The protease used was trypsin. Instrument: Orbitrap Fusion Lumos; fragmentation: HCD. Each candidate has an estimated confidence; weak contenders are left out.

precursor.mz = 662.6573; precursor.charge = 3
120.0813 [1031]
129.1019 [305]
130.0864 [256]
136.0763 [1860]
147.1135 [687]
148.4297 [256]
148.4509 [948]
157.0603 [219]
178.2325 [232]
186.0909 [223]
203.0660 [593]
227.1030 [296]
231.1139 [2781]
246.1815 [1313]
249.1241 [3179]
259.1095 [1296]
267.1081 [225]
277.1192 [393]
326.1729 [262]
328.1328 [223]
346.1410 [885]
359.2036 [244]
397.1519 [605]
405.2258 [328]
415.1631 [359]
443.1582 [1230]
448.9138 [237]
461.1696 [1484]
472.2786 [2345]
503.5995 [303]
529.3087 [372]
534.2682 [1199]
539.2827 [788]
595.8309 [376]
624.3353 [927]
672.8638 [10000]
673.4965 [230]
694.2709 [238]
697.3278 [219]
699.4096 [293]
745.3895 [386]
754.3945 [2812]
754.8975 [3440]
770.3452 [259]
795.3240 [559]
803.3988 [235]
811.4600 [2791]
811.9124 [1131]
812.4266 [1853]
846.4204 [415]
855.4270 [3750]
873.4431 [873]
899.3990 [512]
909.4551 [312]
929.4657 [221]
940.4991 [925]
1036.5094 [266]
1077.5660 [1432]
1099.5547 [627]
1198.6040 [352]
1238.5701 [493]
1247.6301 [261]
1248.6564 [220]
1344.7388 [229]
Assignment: EFSDYPGIHEPLEPEVK (very high)
Modified residues: none; Chemical formula: C91H132N20O30; Backbone bonds with an ion: 12 of 16; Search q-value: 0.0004; Species: Mus musculus; Neutral mass: 1984.950 Da; Peptide ends: one end was not made by the enzyme; Residues the ladder does not order: E1-F2, P11-E13, P14-E15
Ion assignments: y1 at 147.1135, y2 at 246.1815, y4 at 472.2786, y7 at 811.4600, y8 at 940.4991, y9 at 1077.5660, y9^2 at 539.2827, y10^2 at 595.8309, y11^2 at 624.3353, y12 at 1344.7388, y12^2 at 672.8638, y13^2 at 754.3945, y14^2 at 811.9124, y15^2 at 855.4270, b2 at 277.1192, y1-18 at 129.1019, y1-17 at 130.0864, y13-18^2 at 745.3895, y14-17^2 at 803.3988, y15-18^2 at 846.4204, b2-18 at 259.1095, b3-18 at 346.1410, b4-18 at 461.1696, a2 at 249.1241, int. SD at 203.0660, int. EP at 227.1030, int. HE at 267.1081, int. PEV at 326.1729, int. PGIH at 405.2258, int. PGIHE at 534.2682, Imm-F at 120.0813, Imm-Y at 136.0763, y13^2+i at 754.8975